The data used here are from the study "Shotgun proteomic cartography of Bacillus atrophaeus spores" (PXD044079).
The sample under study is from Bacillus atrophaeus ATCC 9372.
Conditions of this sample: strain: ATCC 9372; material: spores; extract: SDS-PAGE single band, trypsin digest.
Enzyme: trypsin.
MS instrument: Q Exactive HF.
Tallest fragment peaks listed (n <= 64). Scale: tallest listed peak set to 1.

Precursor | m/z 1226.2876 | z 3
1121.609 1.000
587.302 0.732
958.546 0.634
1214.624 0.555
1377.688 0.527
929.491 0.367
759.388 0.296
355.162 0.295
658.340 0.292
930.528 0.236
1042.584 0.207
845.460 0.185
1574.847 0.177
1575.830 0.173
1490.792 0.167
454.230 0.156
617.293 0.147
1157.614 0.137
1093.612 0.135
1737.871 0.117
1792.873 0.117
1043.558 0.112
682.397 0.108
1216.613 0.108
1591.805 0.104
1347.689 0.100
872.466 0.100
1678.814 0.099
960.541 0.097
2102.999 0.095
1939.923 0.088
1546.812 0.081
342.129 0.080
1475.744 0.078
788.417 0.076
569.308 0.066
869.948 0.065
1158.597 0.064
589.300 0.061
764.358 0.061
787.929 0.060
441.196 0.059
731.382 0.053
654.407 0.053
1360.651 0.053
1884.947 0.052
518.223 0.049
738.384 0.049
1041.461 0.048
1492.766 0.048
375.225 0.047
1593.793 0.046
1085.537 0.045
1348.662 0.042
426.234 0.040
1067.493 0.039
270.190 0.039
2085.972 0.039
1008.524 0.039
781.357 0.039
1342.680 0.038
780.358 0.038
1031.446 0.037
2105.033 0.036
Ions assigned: y3 at 375.23, y5 at 587.30, y6 at 658.34, y7 at 759.39, y8 at 872.47, y9 at 929.49, y10 at 1042.58, y11 at 1157.61, y12 at 1214.62, y13 at 1377.69, y14 at 1490.79, y15 at 1591.81, y17 at 1792.87, y19 at 2103.00, b2 at 270.19, b5 at 569.31, b6 at 682.40, b7 at 845.46, b8 at 958.55, b9 at 1121.61, b11 at 1347.69, b12 at 1475.74, b12²⁺ at 738.38, b13 at 1574.85, b13²⁺ at 787.93, b14 at 1737.87, b15 at 1884.95, y13-NH3 at 1360.65, y19-NH3 at 2085.97, b18-NH3²⁺ at 1085.54, a6 at 654.41, a9 at 1093.61, internal PDE at 342.13, internal PEQ at 355.16, internal PDEV at 441.20, internal PEQV at 454.23, internal YPEQ at 518.22, internal PEQVY at 617.29, internal PEQVYF at 764.36
ID: IRQGNIYIYPEQVYFNSTLYGDLGLTAPDEVK [99%]
Modifications: none
Error: -1.4 ppm
Intensity explained: 81%
Source protein: Iron hydroxamate-binding lipoprotein (BATR1942_19455, A0ABM5M3R6)
Protein's organism: Bacillus atrophaeus
Measured neutral mass: 3675.841 Da
Order taken from the database: I1-R2, Q3-N5, P10-E11, N16-S17, P28-D29, E30-K32